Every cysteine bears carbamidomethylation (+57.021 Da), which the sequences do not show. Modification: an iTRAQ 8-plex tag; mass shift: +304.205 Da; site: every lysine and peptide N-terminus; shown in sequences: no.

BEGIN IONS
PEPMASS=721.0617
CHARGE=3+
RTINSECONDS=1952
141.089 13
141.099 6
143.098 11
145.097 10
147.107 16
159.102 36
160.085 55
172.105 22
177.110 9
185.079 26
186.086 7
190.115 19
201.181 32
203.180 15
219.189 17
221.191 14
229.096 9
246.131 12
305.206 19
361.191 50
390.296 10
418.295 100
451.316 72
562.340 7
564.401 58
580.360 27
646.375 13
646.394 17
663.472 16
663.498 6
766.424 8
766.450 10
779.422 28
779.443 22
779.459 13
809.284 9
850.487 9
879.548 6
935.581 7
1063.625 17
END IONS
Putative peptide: LPMFGCTDSGQVIK [high]
Explained intensity: 34% | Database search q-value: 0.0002 | Organism: Arachis hypogaea | Neutral mass: 2160.163 Da | Order taken from the database: P2-M3, F4-G5, C6-D8, S9-Q11
Peaks accounted for:
mz,ion
418.295,b1
451.316,y1
564.401,y2
646.394,b3
663.472,y3
390.296,a1
850.487,b5
935.581,y6

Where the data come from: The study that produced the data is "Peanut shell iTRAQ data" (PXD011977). Taxon: Arachis hypogaea. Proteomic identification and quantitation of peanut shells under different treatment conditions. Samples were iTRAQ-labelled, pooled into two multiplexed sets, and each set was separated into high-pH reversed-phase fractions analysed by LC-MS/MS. The digest was prepared with trypsin. The data come from TripleTOF 5600.